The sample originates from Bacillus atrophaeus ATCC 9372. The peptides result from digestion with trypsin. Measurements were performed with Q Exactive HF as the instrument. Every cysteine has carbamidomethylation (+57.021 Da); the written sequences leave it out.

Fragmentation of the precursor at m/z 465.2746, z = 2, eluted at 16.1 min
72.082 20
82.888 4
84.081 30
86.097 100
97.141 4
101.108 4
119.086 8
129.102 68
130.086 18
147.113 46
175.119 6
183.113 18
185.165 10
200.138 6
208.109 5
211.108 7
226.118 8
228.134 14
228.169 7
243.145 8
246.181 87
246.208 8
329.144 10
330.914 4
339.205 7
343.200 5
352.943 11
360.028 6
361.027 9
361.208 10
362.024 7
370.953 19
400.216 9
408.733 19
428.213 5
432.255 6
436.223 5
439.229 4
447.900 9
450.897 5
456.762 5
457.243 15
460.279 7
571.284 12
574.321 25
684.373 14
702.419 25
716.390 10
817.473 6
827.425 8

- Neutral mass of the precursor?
  A neutral mass of 928.535 Da follows from (m/z − 1.00728) × 2.

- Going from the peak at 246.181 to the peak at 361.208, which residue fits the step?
  The gap amounts to 115.027; the matching residue is aspartate (D) at residue mass 115.027.

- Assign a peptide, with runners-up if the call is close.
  {"LNKNVDVK": "almost certain, 99%"}

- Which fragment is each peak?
  Imm-V	72.08
Imm-K-NH3	84.08
Imm-L/I	86.10
Imm-K	101.11
y1-H2O	129.10
y1-NH3	130.09
y1	147.11
a2	200.14
b2-NH3	211.11
b2	228.13
y2-H2O	228.17
NK internal	243.15
y2	246.18
NVD internal	329.14
b3-NH3	339.21
y3-H2O	343.20
y3	361.21
y7-NH3++	400.22
y7++	408.73
NVDV internal	428.21
parent-NH3++	456.76
KNVD internal	457.24
y4	460.28
y5	574.32
b6	684.37
y6	702.42

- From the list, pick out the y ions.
  y1, y2, y3, y4, y5, y6 and y7.

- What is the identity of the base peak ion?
  The peak at m/z 86.097 is the ion Imm-L/I, which here means the immonium ion of leucine or isoleucine.